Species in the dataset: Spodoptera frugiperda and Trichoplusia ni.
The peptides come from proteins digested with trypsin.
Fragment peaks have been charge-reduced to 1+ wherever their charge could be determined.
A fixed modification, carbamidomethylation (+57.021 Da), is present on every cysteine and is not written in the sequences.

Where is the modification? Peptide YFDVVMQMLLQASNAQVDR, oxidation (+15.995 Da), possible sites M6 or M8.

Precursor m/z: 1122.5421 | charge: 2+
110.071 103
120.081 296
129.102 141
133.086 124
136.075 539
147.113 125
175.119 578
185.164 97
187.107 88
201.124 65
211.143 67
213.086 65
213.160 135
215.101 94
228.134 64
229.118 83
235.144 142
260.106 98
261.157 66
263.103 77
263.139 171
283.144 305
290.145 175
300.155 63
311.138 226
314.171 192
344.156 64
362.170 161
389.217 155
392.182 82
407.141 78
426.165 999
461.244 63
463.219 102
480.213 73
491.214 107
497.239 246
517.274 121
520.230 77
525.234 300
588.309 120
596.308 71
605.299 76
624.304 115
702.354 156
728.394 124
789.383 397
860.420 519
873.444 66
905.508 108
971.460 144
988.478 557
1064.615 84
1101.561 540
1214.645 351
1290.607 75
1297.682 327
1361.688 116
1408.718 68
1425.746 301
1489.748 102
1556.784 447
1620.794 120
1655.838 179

The modification is located at M8, i.e. YFDVVMQM(+15.99)LLQASNAQVDR. Evidence: y12 at 1361.688 and y13 at 1489.748. Fits M8. Does not fit M6.

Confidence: 0.99
Annotated peaks:
y1: 175.119
y2: 290.145
y3: 389.217
y4: 517.274
y5: 588.309
y6: 702.354
y7: 789.383
y8: 860.420
y9: 988.478
y10: 1101.561
y11: 1214.645
y12: 1361.688
y13: 1489.748
y14: 1620.794
b2: 311.138
b3: 426.165
b4: 525.234
b5: 624.304
y9-NH3: 971.460
y12-CH4SO: 1297.682
y13-CH4SO: 1425.746
y14-CH4SO: 1556.784
a2: 283.144
a4: 497.239
a5: 596.308
int DV-CO: 187.107
int DV: 215.101
int QV: 228.134
int MQ: 260.106
int FD: 263.103
int DVV: 314.171
int ASNA: 344.156
int FDV: 362.170
int MQM(+15.99): 407.141
imm(F): 120.081
imm(Y): 136.075